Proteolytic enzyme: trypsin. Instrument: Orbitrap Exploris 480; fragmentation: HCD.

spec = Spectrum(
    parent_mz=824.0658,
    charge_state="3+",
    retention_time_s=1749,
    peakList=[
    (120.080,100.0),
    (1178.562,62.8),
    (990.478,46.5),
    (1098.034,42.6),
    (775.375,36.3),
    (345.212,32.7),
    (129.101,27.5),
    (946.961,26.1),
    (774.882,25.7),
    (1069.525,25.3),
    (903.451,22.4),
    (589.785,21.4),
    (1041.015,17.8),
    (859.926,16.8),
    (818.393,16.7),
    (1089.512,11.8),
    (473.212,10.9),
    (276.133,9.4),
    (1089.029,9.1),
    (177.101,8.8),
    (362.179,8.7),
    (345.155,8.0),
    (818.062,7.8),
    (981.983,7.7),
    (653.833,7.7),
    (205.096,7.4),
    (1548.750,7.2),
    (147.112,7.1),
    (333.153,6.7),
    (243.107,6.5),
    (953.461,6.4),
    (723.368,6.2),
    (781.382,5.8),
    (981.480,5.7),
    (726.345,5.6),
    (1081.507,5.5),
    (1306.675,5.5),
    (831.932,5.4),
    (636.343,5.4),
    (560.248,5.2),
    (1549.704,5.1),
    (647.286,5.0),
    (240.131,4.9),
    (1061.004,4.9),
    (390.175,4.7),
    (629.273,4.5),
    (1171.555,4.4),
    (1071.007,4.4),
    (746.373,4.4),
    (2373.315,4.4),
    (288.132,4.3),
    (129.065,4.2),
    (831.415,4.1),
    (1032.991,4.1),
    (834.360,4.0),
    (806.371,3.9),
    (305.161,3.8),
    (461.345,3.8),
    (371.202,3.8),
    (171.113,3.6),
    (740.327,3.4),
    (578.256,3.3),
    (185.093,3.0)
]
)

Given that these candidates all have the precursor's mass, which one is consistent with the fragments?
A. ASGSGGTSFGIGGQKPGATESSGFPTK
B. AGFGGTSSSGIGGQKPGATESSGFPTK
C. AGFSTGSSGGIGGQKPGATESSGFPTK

The answer is B, AGFGGTSSSGIGGQKPGATESSGFPTK. b and y ions with a match: 15 for A, 27 for B and 19 for C.

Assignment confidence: near certain
Ions assigned:
  120.080 imm F
  129.065 b2
  129.101 y1-H2O
  147.112 y1
  171.113 GI internal
  177.101 GF-CO internal
  205.096 GF internal
  243.107 GGQ internal
  276.133 b3
  305.161 a4
  333.153 b4
  345.212 y3
  362.179 a5
  371.202 GGQK internal
  390.175 b5
  473.212 b6-H2O
  560.248 b7-H2O
  578.256 b7
  589.785 y12++
  636.343 y6
  647.286 b8-H2O
  653.833 y13++
  723.368 y7
  746.373 y15++
  774.882 y16++
  781.382 y25+++
  818.062 prec-H2O+++
  818.393 prec-NH3+++
  831.415 y17++
  859.926 y18++
  903.451 y19++
  946.961 y20++
  953.461 y9
  981.480 y21-H2O++
  981.983 y21-NH3++
  990.478 y21++
  1041.015 y22++
  1061.004 y23-NH3++
  1069.525 y23++
  1081.507 y11
  1089.029 y24-H2O++
  1089.512 y24-NH3++
  1098.034 y24++
  1171.555 y25++
  1178.562 y12
  1306.675 y13
  1548.750 y16